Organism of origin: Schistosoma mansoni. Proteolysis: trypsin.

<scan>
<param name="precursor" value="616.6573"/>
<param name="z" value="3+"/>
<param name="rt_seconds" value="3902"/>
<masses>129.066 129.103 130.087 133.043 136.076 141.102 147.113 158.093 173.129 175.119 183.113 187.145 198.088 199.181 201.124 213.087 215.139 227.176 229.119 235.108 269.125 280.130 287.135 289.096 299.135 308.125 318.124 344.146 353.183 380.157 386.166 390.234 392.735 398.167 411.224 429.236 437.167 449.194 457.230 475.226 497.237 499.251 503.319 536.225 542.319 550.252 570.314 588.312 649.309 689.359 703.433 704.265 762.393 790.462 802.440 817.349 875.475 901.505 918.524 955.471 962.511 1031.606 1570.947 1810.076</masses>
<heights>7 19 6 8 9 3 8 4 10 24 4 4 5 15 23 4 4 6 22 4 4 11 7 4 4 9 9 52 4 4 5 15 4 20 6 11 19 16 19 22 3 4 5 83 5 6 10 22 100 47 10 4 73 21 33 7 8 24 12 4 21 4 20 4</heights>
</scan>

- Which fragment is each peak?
  y(1) +R at 175.119; y(3) +NC(+57.02) at 449.194; y(4) +S at 536.225; y(5) +L at 649.309; y(6) +L at 762.393; y(7) +L at 875.475; y(8) +S at 962.511; b(2) +LD at 229.119; b(3) +D at 344.146; b(4) +L at 457.230; b(5) +I at 570.314; y(1)-17 at 158.093; y(2)-17 at 318.124; y(7)-18^2+ at 429.236; b(9)-18 at 955.471; a(2) at 201.124; a(5) at 542.319; internal LI-28 at 199.181; internal LI at 227.176; imm. C(cam) at 133.043

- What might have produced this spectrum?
  #1 LDDLISTQSLLLSNC(+57.02)R | 0.99